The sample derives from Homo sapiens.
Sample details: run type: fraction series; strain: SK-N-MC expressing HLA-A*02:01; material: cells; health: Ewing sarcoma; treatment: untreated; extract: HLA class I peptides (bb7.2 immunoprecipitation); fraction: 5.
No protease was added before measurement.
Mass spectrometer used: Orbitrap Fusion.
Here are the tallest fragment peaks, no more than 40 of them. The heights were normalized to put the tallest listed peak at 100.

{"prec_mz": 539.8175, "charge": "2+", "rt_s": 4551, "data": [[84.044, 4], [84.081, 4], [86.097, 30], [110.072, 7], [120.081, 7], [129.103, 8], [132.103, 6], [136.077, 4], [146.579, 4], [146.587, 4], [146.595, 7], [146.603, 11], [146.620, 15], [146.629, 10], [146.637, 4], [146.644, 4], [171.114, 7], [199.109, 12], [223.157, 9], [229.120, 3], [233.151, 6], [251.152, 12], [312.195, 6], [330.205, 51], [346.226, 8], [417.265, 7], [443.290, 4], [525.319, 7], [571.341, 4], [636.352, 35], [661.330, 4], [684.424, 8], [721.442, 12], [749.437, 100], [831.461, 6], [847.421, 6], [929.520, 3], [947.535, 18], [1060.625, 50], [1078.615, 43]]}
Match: HLLSGQLPTI
How sure: 99%
Modifications: none; Formula: C49H83N13O14; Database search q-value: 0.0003; Organism: Homo sapiens; Precursor neutral mass: 1077.620 Da; Residues the ladder does not order: H1-L2, L3-Q6
Peak assignments: 84.044 is Q-NH3 immonium, 86.097 is L/I immonium, 110.072 is H immonium, 132.103 is y1, 171.114 is int. PT-CO, 199.109 is int. PT, 223.157 is a2, 233.151 is y2, 251.152 is b2, 312.195 is y3-H2O, 330.205 is y3, 346.226 is b3-H2O, 443.290 is y4, 636.352 is b6, 721.442 is a7, 749.437 is b7, 929.520 is b9-H2O, 947.535 is b9